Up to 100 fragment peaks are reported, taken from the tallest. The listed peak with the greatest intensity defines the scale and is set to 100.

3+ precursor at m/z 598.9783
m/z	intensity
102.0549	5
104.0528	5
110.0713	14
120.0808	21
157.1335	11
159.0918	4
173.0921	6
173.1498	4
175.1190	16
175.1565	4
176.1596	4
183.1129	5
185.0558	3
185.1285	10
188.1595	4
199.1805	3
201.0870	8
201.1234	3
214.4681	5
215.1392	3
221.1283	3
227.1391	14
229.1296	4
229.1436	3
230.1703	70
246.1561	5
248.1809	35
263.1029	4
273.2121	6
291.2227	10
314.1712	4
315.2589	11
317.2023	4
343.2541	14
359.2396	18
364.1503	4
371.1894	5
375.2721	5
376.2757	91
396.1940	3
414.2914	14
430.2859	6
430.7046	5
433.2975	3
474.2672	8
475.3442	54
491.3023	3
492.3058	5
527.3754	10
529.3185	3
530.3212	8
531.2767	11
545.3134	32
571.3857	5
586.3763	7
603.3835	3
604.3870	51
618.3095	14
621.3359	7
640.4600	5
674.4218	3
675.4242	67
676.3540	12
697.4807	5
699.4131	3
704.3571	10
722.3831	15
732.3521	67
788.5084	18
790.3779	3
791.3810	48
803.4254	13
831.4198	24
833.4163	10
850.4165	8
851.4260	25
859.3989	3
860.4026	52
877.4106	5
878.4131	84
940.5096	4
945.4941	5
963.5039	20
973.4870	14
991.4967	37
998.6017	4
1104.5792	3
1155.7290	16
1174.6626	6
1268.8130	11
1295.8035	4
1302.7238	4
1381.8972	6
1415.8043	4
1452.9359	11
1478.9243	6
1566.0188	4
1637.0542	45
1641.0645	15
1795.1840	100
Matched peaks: {"175.1190": "y1+ +R", "246.1561": "y2+ +A", "359.2396": "y3+ +I", "474.2672": "y4+ +D", "621.3359": "y5+ +F", "722.3831": "y6+ +T", "851.4260": "y7+ +E", "531.2767": "b2+ +(+229.16)-WD", "618.3095": "b3+ +S", "732.3521": "b4+ +N", "831.4198": "b5+ +V", "229.1296": "y2-NH3+", "833.4163": "y7-H2O+", "704.3571": "a4+", "803.4254": "a5+", "102.0549": "immonium E", "120.0808": "immonium F", "159.0918": "immonium W", "230.1703": "intact tag"}
Proposed peptides:
1. (+229.16)-WDSNVIETFDIAR 0.99
PTMs: a TMT 6/10/11-plex tag on the N-terminus
Precursor mass error: -1.1 ppm
Explained intensity: 23%
Cleavages seen: 11 of 12
From protein: START domain-containing protein 10 (STARD10, Q9Y365)
Measured neutral mass: 1793.913 Da

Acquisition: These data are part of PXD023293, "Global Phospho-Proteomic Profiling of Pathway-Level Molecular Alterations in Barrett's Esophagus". Biological source: Homo sapiens. Proteins were proteolysed with trypsin. Instrument for these spectra: Q Exactive HF-X. These are deconvoluted peaks, so an ion of higher charge, the precursor included, can appear at its 1+ m/z.